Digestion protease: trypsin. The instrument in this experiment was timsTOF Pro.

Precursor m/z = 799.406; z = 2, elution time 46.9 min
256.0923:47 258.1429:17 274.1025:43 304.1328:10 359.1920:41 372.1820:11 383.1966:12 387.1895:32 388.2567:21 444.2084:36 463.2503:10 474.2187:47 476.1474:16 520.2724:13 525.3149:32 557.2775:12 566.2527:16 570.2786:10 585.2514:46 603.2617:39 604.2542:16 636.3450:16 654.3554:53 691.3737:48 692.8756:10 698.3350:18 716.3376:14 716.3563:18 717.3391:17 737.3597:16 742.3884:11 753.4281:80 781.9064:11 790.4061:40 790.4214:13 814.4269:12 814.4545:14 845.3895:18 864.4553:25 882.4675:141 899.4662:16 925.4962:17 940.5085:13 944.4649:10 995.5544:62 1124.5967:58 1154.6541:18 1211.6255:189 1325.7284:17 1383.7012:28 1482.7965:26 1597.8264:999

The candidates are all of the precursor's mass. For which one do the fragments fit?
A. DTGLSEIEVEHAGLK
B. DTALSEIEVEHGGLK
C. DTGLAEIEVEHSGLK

Pick A, DTGLSEIEVEHAGLK. Count the b and y ions that match: 17 for A, 2 for B and 5 for C.

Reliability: 99%
Fragment ions:
- y(11), 1211.6255
- y(8), 882.4675
- y(7), 753.4281
- y(9), 995.5544
- y(10), 1124.5967
- y(6), 654.3554
- y(13)++, 691.3737
- b(5), 474.2187
- b(3)-H2O, 256.0923
- b(6)-H2O, 585.2514
- b(3), 274.1025
- a(4), 359.1920
- parent-H2O++, 790.4061
- b(6), 603.2617
- b(4), 387.1895
- y(5), 525.3149
- y(14), 1482.7965
- y(8)-H2O, 864.4553
- y(4), 388.2567
- b(8), 845.3895
- b(7)-H2O, 698.3350
- b(14)-H2O++, 717.3391
- int. GLS, 258.1429
- y(6)-H2O, 636.3450
- b(7), 716.3376
- b(9), 944.4649